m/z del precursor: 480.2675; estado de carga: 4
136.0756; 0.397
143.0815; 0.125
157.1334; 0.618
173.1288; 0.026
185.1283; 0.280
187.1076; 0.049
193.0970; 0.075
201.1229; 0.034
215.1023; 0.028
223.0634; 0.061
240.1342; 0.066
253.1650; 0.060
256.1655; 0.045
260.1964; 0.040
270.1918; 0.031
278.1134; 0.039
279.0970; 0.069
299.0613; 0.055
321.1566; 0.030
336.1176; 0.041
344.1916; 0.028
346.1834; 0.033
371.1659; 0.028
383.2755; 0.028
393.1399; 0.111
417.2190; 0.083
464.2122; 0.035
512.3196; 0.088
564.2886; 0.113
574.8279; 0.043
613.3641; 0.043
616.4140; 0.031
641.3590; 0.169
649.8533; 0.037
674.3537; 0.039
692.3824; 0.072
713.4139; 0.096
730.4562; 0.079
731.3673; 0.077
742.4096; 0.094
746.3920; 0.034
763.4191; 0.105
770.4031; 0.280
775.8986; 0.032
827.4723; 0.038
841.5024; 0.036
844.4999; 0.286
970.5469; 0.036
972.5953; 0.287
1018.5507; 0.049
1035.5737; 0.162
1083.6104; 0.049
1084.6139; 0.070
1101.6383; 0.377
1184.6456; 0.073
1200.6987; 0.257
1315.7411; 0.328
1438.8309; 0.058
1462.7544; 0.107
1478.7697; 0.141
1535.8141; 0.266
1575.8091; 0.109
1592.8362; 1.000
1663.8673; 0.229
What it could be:
1) LRIEEELGSKAKFAGRN (0.99)
Mods: none; Theoretical neutral mass: 1917.0432 Da; Precursor error: -1.2 ppm; Taxon: Homo sapiens; Order not shown by the fragments: L1-R2, G8-K10, G15-N17
Assignments:
136.0756; 0.397 <?>
143.0815; 0.125 <?>
157.1334; 0.618 <?>
173.1288; 0.026 <?>
185.1283; 0.280 <?>
187.1076; 0.049 <?>
193.0970; 0.075 <?>
201.1229; 0.034 <?>
215.1023; 0.028 <?>
223.0634; 0.061 <?>
240.1342; 0.066 <?>
253.1650; 0.060 <b2-17>
256.1655; 0.045 <?>
260.1964; 0.040 <?>
270.1918; 0.031 <b2>
278.1134; 0.039 <?>
279.0970; 0.069 <?>
299.0613; 0.055 <?>
321.1566; 0.030 <?>
336.1176; 0.041 <?>
344.1916; 0.028 <?>
346.1834; 0.033 <y3>
371.1659; 0.028 <?>
383.2755; 0.028 <b3>
393.1399; 0.111 <?>
417.2190; 0.083 <y4>
464.2122; 0.035 <?>
512.3196; 0.088 <b4>
564.2886; 0.113 <y5>
574.8279; 0.043 <y11^2>
613.3641; 0.043 <a5>
616.4140; 0.031 <?>
641.3590; 0.169 <b5>
649.8533; 0.037 <?>
674.3537; 0.039 <?>
692.3824; 0.072 <y6>
713.4139; 0.096 <?>
730.4562; 0.079 <?>
731.3673; 0.077 <?>
742.4096; 0.094 <b13-18^2>
746.3920; 0.034 <y7-17>
763.4191; 0.105 <y7>
770.4031; 0.280 <b6>
775.8986; 0.032 <?>
827.4723; 0.038 <?>
841.5024; 0.036 <?>
844.4999; 0.286 <?>
970.5469; 0.036 <?>
972.5953; 0.287 <?>
1018.5507; 0.049 <y10-17>
1035.5737; 0.162 <y10>
1083.6104; 0.049 <?>
1084.6139; 0.070 <?>
1101.6383; 0.377 <?>
1184.6456; 0.073 <?>
1200.6987; 0.257 <?>
1315.7411; 0.328 <?>
1438.8309; 0.058 <?>
1462.7544; 0.107 <?>
1478.7697; 0.141 <?>
1535.8141; 0.266 <?>
1575.8091; 0.109 <?>
1592.8362; 1.000 <?>
1663.8673; 0.229 <?>

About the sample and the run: Sample source (organism): Homo sapiens. Digestion: none; peptides measured without protease treatment. Spectra from Q Exactive.